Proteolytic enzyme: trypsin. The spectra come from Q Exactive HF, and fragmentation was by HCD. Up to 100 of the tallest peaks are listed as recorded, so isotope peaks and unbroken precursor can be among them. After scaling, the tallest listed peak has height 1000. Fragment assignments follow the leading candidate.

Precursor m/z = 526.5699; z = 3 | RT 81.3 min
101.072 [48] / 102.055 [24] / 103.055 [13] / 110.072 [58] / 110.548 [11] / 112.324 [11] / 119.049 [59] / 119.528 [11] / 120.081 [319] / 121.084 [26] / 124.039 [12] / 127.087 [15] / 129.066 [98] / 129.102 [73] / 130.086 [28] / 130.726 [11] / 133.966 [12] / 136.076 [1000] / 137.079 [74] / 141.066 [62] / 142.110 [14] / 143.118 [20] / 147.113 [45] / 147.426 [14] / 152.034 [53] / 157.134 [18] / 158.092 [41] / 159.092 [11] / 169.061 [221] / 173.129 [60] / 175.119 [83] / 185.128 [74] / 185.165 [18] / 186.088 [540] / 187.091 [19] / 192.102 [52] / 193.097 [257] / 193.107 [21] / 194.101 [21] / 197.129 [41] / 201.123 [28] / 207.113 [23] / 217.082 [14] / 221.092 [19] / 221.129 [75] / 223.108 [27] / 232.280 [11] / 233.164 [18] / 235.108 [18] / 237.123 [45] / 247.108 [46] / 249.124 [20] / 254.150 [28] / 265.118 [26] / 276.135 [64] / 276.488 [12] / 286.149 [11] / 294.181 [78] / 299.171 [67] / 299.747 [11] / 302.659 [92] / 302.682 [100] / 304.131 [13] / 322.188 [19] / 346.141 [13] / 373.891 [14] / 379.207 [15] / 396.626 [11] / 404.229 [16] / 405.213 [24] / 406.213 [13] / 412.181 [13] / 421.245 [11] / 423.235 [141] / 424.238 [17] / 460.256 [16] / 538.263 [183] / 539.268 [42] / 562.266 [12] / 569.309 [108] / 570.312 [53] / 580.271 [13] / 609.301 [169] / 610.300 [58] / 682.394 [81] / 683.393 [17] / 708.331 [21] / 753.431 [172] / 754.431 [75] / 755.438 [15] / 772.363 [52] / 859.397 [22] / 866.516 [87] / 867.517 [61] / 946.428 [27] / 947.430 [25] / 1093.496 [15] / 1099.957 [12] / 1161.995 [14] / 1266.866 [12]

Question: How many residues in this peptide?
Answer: Residue count: 13.

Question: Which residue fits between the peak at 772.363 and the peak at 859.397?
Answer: The residue mass of serine (S) is 87.032, which matches the gap of 87.034.

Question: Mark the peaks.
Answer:
175.12 → y1 +R
322.19 → y2 +F
423.24 → y3 +T
538.26 → y4 +D
609.30 → y5 +A
772.36 → y6 +Y
859.40 → y7 +S
946.43 → y8 +S
1093.50 → y9 +F
221.09 → b2 +GY
158.09 → y1-NH3
193.10 → a2
207.11 → int. FS-CO
217.08 → int. DT
221.13 → int. TF-CO
235.11 → int. FS
237.12 → int. YT-CO
247.11 → int. YT-H2O
249.12 → int. TF
265.12 → int. YT
120.08 → immonium F
136.08 → immonium Y
121.08 → immonium F isotope
137.08 → immonium Y isotope
194.10 → a2 isotope
424.24 → y3 isotope
539.27 → y4 isotope
610.30 → y5 isotope
947.43 → y8 isotope

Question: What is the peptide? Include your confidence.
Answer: GYYTFSSYADTFR - 0.99